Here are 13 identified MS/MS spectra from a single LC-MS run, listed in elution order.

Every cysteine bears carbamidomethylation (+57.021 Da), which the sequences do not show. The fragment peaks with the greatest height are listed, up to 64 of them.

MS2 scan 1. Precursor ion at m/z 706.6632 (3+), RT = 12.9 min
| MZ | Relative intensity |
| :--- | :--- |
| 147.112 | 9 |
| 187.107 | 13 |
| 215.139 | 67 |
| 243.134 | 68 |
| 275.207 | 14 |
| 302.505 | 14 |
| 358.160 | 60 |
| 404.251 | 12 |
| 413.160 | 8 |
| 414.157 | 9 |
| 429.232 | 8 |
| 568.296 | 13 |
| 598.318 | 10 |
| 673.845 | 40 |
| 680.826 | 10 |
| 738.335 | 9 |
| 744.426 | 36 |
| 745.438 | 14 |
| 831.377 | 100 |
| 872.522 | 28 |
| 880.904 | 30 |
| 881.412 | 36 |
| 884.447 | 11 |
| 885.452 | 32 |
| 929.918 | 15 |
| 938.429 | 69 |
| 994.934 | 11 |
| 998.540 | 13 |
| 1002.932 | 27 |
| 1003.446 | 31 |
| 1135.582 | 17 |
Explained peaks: 147.11: y1 +K, 275.21: y2 +K, 404.25: y3 +E, 744.43: y6 +PKD, 872.52: y7 +K, 680.83: y11^2, 738.34: y12^2 +D, 831.38: y14^2 +GE, 880.90: y15^2 +V, 938.43: y16^2 +D, 1002.93: y17^2 +E, 243.13: b2 +IE, 358.16: b3 +D, 929.92: y16-17^2, 215.14: a2, 598.32: int(PKDEK), 881.41: y15^2 M+1
Candidate: IEDVGEDEDEDKPKDEKK
Probability correct: 99%
Other contenders: none found
Mods: none
Chemical formula: C87H140N22O39
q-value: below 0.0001
Source protein: Heat shock protein 83 (A0A7M7J988)

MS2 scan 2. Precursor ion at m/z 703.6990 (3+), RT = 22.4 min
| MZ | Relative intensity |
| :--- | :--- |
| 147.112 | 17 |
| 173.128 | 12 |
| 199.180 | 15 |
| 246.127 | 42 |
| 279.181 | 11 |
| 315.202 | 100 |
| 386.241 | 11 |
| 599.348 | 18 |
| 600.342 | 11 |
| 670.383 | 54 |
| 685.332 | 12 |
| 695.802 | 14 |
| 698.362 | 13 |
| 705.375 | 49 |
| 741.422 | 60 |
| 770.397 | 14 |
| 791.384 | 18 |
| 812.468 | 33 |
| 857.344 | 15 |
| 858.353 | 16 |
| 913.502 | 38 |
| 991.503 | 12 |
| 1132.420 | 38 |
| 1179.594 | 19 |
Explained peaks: 147.11: y1 +K, 315.20: y3 +PA, 386.24: y4 +A, 599.35: y7 +AAA, 670.38: y8 +A, 741.42: y9 +A, 812.47: y10 +A, 913.50: y11 +T, 770.40: b7, 791.38: b16^2, 279.18: b3-18
Candidate: KPAEESKPAEETAAAAAAAPAK
Probability correct: 90%
Other contenders: none found
Mods: none
Chemical formula: C90H149N25O33
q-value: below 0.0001
Source protein: Uncharacterized protein (100119412, A0A7M7G403)

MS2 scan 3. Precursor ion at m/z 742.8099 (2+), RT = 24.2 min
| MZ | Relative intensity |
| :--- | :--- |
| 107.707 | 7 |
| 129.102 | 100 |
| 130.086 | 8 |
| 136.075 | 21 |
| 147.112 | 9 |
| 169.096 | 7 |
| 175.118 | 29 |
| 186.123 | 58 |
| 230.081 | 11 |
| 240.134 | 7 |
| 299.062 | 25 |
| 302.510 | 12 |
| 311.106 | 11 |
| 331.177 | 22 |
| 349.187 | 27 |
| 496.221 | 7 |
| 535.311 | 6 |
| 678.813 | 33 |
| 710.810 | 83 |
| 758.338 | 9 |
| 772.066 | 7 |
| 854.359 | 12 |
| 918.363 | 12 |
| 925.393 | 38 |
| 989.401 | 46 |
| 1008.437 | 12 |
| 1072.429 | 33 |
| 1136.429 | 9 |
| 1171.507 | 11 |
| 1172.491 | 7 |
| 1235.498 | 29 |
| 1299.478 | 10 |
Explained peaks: 175.12: y1 +R, 758.34: y5, 918.36: y6 +C, 989.40: y7 +A, 1136.43: y8 +M[+15.9949], 1299.48: y9 +Y, 186.12: b2 +GK, 349.19: b3 +Y, 496.22: b4 +M[+15.9949], 854.36: y6-64, 1072.43: y8-64, 1235.50: y9-64, 169.10: b2-17, 331.18: b3-18, 710.81: parent-64^2, 136.08: immonium Y
Candidate: GKYM[+15.9949]ACCM[+15.9949]LYR
Probability correct: 99%
Other contenders: none found
Mods: oxidation on M4 and oxidation on M8
Chemical formula: C61H97N17O18S4
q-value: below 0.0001

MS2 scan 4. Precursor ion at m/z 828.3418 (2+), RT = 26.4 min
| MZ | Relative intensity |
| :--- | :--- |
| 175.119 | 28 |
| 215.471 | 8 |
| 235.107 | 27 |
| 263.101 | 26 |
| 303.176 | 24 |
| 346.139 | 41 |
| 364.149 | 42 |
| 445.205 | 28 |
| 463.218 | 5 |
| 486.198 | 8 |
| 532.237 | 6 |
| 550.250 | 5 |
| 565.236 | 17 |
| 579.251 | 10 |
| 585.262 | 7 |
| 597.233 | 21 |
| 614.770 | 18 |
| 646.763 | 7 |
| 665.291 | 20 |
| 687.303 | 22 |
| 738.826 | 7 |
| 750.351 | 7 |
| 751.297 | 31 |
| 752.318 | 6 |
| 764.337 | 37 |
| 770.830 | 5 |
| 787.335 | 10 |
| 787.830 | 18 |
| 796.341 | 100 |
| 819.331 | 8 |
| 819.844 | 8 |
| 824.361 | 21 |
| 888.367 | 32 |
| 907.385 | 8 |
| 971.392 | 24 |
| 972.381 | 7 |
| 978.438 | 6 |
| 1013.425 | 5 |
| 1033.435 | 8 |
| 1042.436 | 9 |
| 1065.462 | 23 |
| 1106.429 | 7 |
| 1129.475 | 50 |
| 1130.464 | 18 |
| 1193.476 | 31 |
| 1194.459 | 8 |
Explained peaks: 175.12: y1 +R, 303.18: y2 +Q, 579.25: y4 +M[+15.9949]E, 751.30: y6 +GD, 888.37: y7 +H, 1106.43: y9 +AM[+15.9949], 1193.48: y10 +S, 597.23: y10^2, 646.76: y11^2 +V, 770.83: y13^2 +FT, 263.10: b2 +DF, 364.15: b3 +T, 463.22: b4 +V, 550.25: b5 +S, 687.30: y6-64, 824.36: y7-64, 971.39: y8-64, 1042.44: y9-64, 565.24: y10-64^2, 614.77: y11-64^2, 738.83: y13-64^2, 346.14: b3-18, 445.21: b4-18, 532.24: b5-18, 1013.43: b10-64, 235.11: a2, 796.34: parent-64^2, 819.33: parent-18^2, 819.84: parent-17^2
Candidate: DFTVSAM[+15.9949]HGDM[+15.9949]EQR
Probability correct: 99%
Other contenders: none found
Mods: oxidation on M7 and oxidation on M11
Chemical formula: C66H102N20O26S2
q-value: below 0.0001

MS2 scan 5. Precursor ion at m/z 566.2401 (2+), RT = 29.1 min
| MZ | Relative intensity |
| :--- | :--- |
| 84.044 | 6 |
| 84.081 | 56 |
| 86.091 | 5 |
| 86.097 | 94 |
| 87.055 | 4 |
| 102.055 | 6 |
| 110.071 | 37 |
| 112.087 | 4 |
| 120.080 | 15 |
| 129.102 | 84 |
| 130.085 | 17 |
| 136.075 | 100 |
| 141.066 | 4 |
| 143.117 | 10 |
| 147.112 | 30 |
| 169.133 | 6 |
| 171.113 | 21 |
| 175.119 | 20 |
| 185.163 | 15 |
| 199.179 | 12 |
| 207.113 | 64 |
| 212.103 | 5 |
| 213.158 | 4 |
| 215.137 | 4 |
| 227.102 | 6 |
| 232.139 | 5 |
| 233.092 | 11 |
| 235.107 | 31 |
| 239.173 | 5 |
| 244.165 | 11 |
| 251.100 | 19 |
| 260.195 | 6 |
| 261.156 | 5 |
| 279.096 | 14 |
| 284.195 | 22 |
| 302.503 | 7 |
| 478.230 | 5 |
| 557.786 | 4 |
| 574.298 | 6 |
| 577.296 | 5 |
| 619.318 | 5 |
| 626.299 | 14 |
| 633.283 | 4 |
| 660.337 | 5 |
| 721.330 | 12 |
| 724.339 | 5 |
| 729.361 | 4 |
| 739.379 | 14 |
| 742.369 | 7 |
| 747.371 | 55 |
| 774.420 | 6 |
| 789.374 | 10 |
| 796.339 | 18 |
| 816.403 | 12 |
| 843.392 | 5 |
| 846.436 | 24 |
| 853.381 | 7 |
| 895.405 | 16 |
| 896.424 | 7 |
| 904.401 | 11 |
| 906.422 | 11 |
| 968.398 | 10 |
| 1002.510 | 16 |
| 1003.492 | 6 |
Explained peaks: 147.11: y1 +K, 478.23: y4 +EAM, 577.30: y5 +V, 724.34: y6 +M[+15.9949], 853.38: y7 +E, 968.40: y8 +D, 279.10: b2 +YD, 129.10: y1-18, 130.09: y1-17, 660.34: y6-64, 789.37: y7-64, 904.40: y8-64, 251.10: a2, 84.04: immonium E-18, 84.08: immonium K-17, 102.06: immonium E, 136.08: immonium Y
Candidate: YDEM[+15.9949]VEAMK
Probability correct: 99%
Other contenders: none found
Mods: oxidation on M4
Chemical formula: C47H74N10O18S2
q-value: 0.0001
Source protein: 14-3-3 protein epsilon (100114066, A0A7M7H8P9)

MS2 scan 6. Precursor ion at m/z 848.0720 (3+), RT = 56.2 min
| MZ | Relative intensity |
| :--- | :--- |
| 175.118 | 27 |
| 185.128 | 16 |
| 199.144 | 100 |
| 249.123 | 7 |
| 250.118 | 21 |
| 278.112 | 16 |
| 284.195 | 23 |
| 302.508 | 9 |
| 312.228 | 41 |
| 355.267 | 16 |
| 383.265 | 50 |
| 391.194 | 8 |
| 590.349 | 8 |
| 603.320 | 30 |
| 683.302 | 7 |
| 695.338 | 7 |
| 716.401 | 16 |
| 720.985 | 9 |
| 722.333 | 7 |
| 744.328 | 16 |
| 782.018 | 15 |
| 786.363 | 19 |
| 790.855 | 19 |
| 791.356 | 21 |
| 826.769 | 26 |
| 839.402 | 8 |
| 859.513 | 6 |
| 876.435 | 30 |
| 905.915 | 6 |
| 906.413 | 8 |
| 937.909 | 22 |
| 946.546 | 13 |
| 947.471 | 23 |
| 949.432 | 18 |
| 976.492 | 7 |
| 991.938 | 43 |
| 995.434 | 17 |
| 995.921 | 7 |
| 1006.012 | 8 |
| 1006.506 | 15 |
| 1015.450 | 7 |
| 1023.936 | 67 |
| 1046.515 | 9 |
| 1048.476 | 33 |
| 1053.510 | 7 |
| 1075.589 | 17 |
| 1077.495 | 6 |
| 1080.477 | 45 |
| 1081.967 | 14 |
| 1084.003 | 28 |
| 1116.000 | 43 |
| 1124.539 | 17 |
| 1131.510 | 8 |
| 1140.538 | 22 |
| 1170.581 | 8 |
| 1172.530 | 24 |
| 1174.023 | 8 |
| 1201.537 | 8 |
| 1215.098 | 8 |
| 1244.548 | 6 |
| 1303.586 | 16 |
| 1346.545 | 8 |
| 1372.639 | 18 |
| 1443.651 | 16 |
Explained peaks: 175.12: y1 +R, 603.32: y6, 716.40: y7 +I, 876.44: y8 +C, 947.47: y9 +A, 1244.55: y11 +CH, 1372.64: y12 +Q, 1443.65: y13 +A, 722.33: y13^2, 790.86: y14^2 +H, 937.91: y16^2 +FM[+15.9949], 995.43: y17^2 +D, 1023.94: y18^2 +G, 1080.48: y19^2 +L, 1116.00: y20^2 +A, 1172.53: y21^2 +I, 199.14: b2 +VV, 312.23: b3 +I, 383.27: b4 +A, 1170.58: b11, 905.92: y16-64^2, 991.94: y18-64^2, 1048.48: y19-64^2, 1084.00: y20-64^2, 1140.54: y21-64^2, 355.27: a4, 185.13: int(IA), 284.20: int(VIA), 791.36: y14^2 M+1, 906.41: y16-64^2 M+1
Candidate: VVIALGDFM[+15.9949]HAQCHACIGGTNVR
Probability correct: 99%
Other contenders: none found
Mods: oxidation on M9
Chemical formula: C107H172N34O32S3
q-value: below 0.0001

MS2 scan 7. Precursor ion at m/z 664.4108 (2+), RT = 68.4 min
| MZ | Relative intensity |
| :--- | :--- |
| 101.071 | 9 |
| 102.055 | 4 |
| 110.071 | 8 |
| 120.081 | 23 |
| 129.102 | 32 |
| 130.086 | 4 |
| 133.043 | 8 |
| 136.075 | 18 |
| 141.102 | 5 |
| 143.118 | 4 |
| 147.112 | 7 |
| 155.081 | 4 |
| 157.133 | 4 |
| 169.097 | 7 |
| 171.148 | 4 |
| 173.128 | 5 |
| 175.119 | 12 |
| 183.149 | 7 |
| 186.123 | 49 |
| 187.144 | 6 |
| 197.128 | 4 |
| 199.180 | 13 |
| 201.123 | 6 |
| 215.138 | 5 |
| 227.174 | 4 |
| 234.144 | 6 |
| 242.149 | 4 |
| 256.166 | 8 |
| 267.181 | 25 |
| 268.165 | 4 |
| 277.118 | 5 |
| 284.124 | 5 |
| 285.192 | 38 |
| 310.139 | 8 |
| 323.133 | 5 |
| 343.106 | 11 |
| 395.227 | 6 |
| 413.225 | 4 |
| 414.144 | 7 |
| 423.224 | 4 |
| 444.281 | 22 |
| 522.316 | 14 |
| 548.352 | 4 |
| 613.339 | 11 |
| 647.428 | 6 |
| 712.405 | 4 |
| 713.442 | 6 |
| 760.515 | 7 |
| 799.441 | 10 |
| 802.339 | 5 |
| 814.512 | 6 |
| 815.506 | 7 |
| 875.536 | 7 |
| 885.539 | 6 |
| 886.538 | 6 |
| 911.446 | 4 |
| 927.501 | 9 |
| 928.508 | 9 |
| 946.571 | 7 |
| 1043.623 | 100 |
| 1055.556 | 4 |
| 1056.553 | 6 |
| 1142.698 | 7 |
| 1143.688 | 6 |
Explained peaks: 175.12: y1 +R, 548.35: y4 +FII, 647.43: y5 +V, 875.54: y7 +DI, 946.57: y8 +A, 1043.62: y9 +P, 522.32: y9^2, 1142.70: y10 +V, 186.12: b2 +GK, 285.19: b3 +V, 169.10: b2-17, 267.18: b3-18, 268.17: b3-17, 197.13: int(VP), 199.18: int(II-28), 227.17: int(II), 284.12: int(PAD), 120.08: immonium F
Candidate: GKVPADIVFIIR
Probability correct: 99%
Other contenders: none found
Mods: none
Chemical formula: C63H106N16O15
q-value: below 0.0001
Source protein: J domain-containing protein (A0A7M7IRE2)

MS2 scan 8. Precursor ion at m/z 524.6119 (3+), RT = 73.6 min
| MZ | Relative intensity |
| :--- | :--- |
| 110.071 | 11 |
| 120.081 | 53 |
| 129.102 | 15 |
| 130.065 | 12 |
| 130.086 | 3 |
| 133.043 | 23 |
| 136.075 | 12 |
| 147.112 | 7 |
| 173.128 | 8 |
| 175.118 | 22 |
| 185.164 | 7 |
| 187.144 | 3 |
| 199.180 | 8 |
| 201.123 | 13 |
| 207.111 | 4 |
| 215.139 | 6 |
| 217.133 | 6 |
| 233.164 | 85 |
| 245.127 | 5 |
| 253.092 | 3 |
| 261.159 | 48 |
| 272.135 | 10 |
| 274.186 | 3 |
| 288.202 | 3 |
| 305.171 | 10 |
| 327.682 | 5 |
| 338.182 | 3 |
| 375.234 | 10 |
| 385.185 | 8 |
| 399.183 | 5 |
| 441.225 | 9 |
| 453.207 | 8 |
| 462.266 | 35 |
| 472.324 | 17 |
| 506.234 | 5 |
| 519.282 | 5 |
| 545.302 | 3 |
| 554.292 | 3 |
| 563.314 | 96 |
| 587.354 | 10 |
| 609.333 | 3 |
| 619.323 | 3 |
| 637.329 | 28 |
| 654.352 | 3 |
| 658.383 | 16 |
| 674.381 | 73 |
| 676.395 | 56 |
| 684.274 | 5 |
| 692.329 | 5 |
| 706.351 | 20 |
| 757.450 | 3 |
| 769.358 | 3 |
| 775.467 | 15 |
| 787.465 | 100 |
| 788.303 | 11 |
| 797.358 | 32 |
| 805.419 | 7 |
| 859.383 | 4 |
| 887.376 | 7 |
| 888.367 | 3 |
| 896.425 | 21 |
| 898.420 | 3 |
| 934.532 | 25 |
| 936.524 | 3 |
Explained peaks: 175.12: y1 +R, 274.19: y2 +V, 375.23: y3 +T, 462.27: y4 +S, 563.31: y5 +T, 676.40: y6 +L, 775.47: y7 +V, 201.12: b2 +SL, 338.18: b3 +H, 453.21: b4 +D, 637.33: b6 +AL, 797.36: b7 +C, 399.18: b7^2, 896.43: b8 +V, 545.30: y5-18, 658.38: y6-18, 757.45: y7-18, 506.23: b5-18, 619.32: b6-18, 173.13: a2, 609.33: a6, 110.07: immonium H, 133.04: immonium C(cam)
Candidate: SLHDALCVLTSTVR
Probability correct: 99%
Other contenders: none found
Mods: only the fixed ones
Chemical formula: C66H114N20O22S
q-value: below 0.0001
Source protein: T-complex protein 1 subunit beta (A0A7M7LNN9)

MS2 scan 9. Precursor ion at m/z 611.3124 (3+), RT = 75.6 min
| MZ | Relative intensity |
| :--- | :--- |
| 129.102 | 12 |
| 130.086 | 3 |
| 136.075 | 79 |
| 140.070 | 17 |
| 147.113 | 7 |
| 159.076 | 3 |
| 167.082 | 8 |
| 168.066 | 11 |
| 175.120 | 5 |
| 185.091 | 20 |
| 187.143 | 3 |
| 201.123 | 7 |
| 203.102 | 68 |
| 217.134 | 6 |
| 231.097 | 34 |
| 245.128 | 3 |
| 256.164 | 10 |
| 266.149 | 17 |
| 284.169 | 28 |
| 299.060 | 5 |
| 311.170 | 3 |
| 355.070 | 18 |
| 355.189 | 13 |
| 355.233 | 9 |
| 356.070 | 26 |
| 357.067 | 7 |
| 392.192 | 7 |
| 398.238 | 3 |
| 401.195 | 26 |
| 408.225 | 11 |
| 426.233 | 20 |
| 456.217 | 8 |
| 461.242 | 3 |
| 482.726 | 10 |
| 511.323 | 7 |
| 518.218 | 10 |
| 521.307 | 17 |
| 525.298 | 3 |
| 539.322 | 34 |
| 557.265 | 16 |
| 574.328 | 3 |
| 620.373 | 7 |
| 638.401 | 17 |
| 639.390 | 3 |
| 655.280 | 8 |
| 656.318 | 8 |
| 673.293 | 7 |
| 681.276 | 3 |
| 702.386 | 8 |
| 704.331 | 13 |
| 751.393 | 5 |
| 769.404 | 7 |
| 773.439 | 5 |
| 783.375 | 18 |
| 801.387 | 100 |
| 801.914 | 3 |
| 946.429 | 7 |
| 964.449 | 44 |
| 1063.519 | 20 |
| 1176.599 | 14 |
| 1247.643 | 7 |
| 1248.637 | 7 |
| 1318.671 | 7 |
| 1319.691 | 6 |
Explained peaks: 147.11: y1 +K, 284.17: y2 +H, 456.22: y4 +GD, 557.27: y5 +T, 704.33: y6 +F, 801.39: y7 +P, 401.20: y7^2, 964.45: y8 +Y, 482.73: y8^2, 1063.52: y9 +V, 1176.60: y10 +L, 1247.64: y11 +A, 1318.67: y12 +A, 231.10: b2 +TE, 656.32: b7, 769.40: b8 +L, 129.10: y1-18, 130.09: y1-17, 783.38: y7-18, 392.19: y7-18^2, 946.43: y8-18, 751.39: b8-18, 203.10: a2, 159.08: int(TG), 167.08: int(PS-18), 185.09: int(PS), 217.13: int(PF-28), 245.13: int(PF), 256.16: int(AAL), 355.23: int(VAAL), 426.23: int(PSVAA), 518.22: int(PFTGD), 655.28: int(PFTGDH), 136.08: immonium Y, 1248.64: y11 M+1
Candidate: TEPSVAALVYPFTGDHK
Probability correct: 99%
Other contenders: none found
Mods: none
Chemical formula: C84H126N20O26
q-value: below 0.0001
Source protein: ATP-citrate synthase (100119651, A0A7M7H182)

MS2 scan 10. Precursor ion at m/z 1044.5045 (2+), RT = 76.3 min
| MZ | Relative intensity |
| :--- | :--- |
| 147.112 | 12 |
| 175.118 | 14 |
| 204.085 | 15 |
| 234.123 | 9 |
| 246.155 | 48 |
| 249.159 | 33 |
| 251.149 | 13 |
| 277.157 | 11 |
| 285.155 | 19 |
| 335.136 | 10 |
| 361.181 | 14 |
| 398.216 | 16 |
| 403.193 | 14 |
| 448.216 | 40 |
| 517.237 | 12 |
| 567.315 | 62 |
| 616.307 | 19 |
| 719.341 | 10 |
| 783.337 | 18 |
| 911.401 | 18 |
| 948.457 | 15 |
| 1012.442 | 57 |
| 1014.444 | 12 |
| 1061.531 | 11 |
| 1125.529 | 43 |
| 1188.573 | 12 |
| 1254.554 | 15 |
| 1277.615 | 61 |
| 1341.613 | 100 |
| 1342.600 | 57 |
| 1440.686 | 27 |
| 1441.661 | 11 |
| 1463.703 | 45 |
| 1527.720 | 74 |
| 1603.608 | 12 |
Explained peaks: 175.12: y1 +R, 246.16: y2 +A, 361.18: y3 +D, 783.34: y6 +QM[+15.9949]F, 911.40: y7 +Q, 1012.44: y8 +T, 1125.53: y9 +L, 1254.55: y10 +E, 1341.61: y11 +S, 1440.69: y12 +V, 1527.72: y13 +S, 277.16: b2 +IY, 448.22: b4 +NG, 719.34: y6-64, 1061.53: y9-64, 1277.62: y11-64, 1463.70: y13-64, 249.16: a2, 285.16: int(NGL), 335.14: int(YNG)
Candidate: IYNGLSVSELTQQM[+15.9949]FDAR
Probability correct: 99%
Other contenders: none found
Mods: oxidation on M14
Chemical formula: C90H142N24O31S
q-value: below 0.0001
Source protein: Tubulin beta chain (100113958, A0A7M7LMH5)

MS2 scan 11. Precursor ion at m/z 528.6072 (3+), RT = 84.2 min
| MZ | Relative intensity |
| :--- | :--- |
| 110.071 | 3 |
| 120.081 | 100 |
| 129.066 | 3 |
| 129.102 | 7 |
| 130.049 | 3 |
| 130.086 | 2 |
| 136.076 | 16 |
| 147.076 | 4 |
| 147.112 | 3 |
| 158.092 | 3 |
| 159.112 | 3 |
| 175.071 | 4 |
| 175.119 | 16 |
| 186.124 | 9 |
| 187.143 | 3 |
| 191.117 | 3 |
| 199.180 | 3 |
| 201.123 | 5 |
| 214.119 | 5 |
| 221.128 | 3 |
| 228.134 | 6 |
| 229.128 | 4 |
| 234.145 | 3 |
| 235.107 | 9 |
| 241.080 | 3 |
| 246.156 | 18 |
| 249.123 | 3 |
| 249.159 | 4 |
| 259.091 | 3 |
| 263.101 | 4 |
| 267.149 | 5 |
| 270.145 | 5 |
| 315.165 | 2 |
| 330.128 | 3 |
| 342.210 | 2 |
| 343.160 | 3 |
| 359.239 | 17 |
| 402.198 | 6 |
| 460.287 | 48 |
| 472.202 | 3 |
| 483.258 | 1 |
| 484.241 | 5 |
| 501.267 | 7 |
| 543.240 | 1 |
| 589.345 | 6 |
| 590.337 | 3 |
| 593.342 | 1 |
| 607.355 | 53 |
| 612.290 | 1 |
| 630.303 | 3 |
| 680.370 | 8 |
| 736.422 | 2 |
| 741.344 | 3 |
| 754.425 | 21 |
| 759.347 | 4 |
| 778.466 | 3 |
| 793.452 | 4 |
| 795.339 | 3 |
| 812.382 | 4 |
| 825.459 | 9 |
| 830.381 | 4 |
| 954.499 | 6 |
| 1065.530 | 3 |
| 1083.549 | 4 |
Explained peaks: 175.12: y1 +R, 246.16: y2 +A, 359.24: y3 +L, 460.29: y4 +T, 607.36: y5 +F, 754.43: y6 +F, 825.46: y7 +A, 954.50: y8 +E, 1083.55: y9 +E, 175.07: b2 +SS, 402.20: b4 +IN, 501.27: b5 +V, 630.30: b6 +E, 759.35: b7 +E, 830.38: b8 +A, 158.09: y1-17, 229.13: y2-17, 342.21: y3-17, 589.35: y5-18, 1065.53: y9-18, 270.15: b3-18, 483.26: b5-18, 484.24: b5-17, 741.34: b7-18, 812.38: b8-18, 147.08: a2, 186.12: int(NV-28), 201.12: int(SI), 214.12: int(NV), 221.13: int(FT-28), 228.13: int(IN), 241.08: int(EE-18), 249.12: int(FT), 259.09: int(EE), 315.17: int(SIN), 330.13: int(EEA), 343.16: int(NVE), 472.20: int(NVEE), 120.08: immonium F
Candidate: SSINVEEAFFTLAR
Probability correct: 99%
Other contenders: none found
Mods: none
Chemical formula: C71H110N18O23
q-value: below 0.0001
Source protein: Ras-related protein Rab-8A (100115259, A0A7M7GDA6)

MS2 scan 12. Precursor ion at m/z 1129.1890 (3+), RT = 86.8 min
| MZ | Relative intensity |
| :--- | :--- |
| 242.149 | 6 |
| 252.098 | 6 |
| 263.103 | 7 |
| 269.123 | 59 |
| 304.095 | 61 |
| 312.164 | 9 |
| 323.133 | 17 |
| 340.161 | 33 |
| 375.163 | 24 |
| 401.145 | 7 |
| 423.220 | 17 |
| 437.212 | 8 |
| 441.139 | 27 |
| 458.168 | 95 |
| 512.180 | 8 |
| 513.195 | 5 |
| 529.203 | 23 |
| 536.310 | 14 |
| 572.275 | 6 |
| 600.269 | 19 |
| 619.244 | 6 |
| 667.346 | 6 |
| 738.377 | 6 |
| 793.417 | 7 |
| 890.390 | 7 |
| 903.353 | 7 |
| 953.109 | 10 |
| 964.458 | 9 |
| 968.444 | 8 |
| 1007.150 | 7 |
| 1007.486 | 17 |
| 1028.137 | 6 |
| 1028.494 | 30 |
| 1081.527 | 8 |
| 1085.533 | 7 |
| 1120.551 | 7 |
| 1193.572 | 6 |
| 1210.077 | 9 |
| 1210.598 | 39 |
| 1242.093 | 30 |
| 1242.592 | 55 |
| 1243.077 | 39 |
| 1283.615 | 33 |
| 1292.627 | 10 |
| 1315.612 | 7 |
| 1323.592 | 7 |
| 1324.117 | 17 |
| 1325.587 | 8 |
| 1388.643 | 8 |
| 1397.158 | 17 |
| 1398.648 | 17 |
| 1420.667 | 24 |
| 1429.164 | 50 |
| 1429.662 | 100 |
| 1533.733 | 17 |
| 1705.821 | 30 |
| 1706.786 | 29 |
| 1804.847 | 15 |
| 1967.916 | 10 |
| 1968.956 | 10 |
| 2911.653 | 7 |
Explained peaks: 423.22: y3 +FEK, 536.31: y4 +L, 667.35: y5 +M, 738.38: y6 +A, 1283.62: y11, 1420.67: y12 +H, 1533.73: y13 +L, 1705.82: y15 +GD, 1804.85: y16 +V, 1967.92: y17 +Y, 1193.57: y21^2, 1242.09: y22^2 +P, 1323.59: y23^2 +Y, 1429.16: y25^2 +PN, 304.10: b2 +[+42.0106]-M[+15.9949]N, 401.15: b3 +P, 458.17: b4 +G, 529.20: b5 +A, 903.35: b8 +PNY, 1397.16: y25-64^2, 441.14: b4-17, 512.18: b5-17, 269.12: int(NPG), 340.16: int(NPGA), 375.16: int(PNY), 437.21: int(PGAPN), 600.27: int(PGAPNY), 1242.59: y22^2 M+1, 1429.66: y25^2 M+1
Candidate: [+42.0106]-M[+15.9949]NPGAPNYPM[+15.9949]ASLYVGDLHSDITEAMLFEK
Probability correct: 99%
Other contenders: none found
Mods: acetylation on the N-terminus, oxidation on M1 and oxidation on M10
Chemical formula: C149H225N35O49S3
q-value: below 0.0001
Source protein: Polyadenylate-binding protein (100113726, A0A7M7J6Q0)

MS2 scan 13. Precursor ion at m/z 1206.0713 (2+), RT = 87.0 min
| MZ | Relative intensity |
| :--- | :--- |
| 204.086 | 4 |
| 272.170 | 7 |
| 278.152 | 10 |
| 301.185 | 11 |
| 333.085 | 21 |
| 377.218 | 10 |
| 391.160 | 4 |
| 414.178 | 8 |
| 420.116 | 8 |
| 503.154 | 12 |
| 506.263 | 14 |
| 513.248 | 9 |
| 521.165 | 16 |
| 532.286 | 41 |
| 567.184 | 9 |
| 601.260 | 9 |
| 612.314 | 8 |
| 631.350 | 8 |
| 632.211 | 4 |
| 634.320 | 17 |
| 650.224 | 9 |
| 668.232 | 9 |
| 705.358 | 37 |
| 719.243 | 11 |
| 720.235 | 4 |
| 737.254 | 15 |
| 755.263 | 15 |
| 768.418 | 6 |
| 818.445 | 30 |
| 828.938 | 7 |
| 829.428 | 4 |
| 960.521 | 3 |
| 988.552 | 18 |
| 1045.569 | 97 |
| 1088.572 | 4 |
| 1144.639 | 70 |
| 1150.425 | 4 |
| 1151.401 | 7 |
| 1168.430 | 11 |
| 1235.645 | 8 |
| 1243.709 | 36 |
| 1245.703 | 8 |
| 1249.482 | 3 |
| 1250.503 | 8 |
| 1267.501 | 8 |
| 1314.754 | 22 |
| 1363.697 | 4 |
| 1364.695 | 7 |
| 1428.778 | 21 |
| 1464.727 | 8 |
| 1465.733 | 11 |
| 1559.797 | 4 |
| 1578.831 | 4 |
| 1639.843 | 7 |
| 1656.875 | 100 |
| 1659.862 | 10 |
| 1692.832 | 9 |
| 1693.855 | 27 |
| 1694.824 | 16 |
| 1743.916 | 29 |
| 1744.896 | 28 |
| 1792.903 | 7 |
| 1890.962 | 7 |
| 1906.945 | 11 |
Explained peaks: 278.15: y2 +MK, 377.22: y3 +V, 506.26: y4 +E, 634.32: y5 +Q, 705.36: y6 +A, 818.45: y7 +I, 988.55: y9 +GI, 1045.57: y10 +G, 1144.64: y11 +V, 1243.71: y12 +V, 1314.75: y13 +A, 1428.78: y14 +N, 1656.88: y16 +PM, 828.94: y16^2, 1743.92: y17 +S, 1890.96: y18 +F, 521.17: b5, 668.23: b6 +F, 755.26: b7 +S, 1168.43: b11, 1267.50: b12 +V, 1639.84: y16-17, 503.15: b5-18, 650.22: b6-18, 737.25: b7-18, 1150.43: b11-18, 1151.40: b11-17, 1249.48: b12-18, 333.09: int(CGD), 414.18: int(PMNA), 420.12: int(SCGD), 513.25: int(PMNAV), 612.31: int(PMNAVV)
Candidate: TSCGDFSPMNAVVGGIIAQEVMK
Probability correct: 99%
Other contenders: none found
Mods: only the fixed ones
Chemical formula: C102H167N27O34S3
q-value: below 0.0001
Source protein: E1 ubiquitin-activating enzyme (A0A7M7T829)
Probable second peptide in the scan: FDGALNVDLTEFQTNLVPYPR, 2+, precursor 1205.11. Ions: 272.17: y2, 391.16: b4, 532.29: y4, 631.35: y5, 1363.70: y11

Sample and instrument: The sample was obtained from Nasonia vitripennis. Protease: trypsin. MS instrument: Q Exactive HF.